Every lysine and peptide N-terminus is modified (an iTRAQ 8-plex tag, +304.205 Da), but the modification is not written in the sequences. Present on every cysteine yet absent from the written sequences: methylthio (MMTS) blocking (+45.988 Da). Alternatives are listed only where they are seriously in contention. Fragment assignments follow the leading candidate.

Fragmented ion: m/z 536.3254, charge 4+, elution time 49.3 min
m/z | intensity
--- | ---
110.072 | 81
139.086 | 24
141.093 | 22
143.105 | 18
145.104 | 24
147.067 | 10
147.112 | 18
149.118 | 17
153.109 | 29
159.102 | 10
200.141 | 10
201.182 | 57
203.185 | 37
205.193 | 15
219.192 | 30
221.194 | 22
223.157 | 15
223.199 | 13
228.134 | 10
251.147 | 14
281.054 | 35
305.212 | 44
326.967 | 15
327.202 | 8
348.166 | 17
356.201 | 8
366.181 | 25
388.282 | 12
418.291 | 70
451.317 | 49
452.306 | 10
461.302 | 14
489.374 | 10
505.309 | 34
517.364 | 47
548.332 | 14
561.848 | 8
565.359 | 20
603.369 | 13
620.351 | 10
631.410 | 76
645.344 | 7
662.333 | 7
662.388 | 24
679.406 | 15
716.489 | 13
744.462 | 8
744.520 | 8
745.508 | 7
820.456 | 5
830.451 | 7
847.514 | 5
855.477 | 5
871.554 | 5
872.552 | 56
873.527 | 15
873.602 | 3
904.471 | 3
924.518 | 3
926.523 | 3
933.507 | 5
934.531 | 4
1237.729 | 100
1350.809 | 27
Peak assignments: [(110.07, "Imm-H"), (200.14, "int NL-CO"), (228.13, "int NL"), (305.21, "cleaved tag"), (327.20, "int VNL"), (366.18, "int HLD"), (418.29, "b1+"), (451.32, "y1+"), (489.37, "a2+"), (505.31, "b6++"), (517.36, "b2+"), (548.33, "y2-NH3+"), (561.85, "b7++"), (565.36, "y2+"), (631.41, "b3+"), (662.39, "y3-NH3+"), (679.41, "y3+"), (872.55, "b5+"), (1237.73, "b8+"), (1350.81, "b9+")]
Top candidate: LVNLQHLDLLNNK
Estimated probability: 99%
Mods: only the fixed ones
Molecular formula: C82[13C]14H164N26[15N]2O26
Calculated monoisotopic mass: 2141.2782 Da
Share of listed intensity explained: 54%
Protein: Leucine-rich repeat-containing protein 59 (LRRC59, Q96AG4)
Location: 84-96
Organism: Homo sapiens
Order taken from the database: L4-Q5

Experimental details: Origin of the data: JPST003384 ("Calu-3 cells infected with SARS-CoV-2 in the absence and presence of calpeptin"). Derived from Homo sapiens. Sample conditions: strain: Calu-3; material: cells. The protein sample was treated with trypsin for digestion. Data were collected on TripleTOF 5600.